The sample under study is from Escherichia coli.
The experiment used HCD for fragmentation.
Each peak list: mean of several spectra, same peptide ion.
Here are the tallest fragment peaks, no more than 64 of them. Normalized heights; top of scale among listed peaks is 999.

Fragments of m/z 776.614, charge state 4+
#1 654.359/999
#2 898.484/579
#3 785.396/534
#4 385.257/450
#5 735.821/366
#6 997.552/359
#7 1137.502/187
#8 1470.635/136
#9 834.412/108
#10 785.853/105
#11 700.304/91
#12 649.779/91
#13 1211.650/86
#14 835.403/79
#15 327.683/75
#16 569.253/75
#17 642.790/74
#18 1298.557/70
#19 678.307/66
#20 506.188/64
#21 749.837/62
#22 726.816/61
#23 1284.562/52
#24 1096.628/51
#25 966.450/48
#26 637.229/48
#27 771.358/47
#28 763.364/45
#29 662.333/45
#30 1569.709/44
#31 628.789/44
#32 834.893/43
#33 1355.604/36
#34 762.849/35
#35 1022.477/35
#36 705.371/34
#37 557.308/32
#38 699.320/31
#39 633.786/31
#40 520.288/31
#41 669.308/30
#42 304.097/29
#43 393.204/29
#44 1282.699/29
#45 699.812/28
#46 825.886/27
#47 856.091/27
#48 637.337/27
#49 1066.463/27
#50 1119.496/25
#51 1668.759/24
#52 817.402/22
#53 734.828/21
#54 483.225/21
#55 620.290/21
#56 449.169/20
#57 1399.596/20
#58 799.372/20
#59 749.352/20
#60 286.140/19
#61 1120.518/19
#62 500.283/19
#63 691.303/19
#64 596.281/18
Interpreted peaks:
mz,ion
385.257,y3 +PLR
500.283,y4 +D
557.308,y5 +G
654.359,y6 +P
327.683,y6(2+)
785.396,y7 +M
393.204,y7(2+)
898.484,y8 +L
997.552,y9 +V
1096.628,y10 +V
1211.650,y11 +D
1282.699,y12 +A
1355.604,b12
678.307,b12(2+)
637.337,y6-17
966.450,y18-17(2+)
669.308,b12-18(2+)
286.140,internal ADV
449.169,internal DFAD
662.333,internal PHINAE
Hits: {"DKMM[Oxidation]ATPHINAEM[Oxidation]GDFADVVLMPGDPLR": "50%", "DKM[Oxidation]MATPHINAEM[Oxidation]GDFADVVLMPGDPLR": "35%"}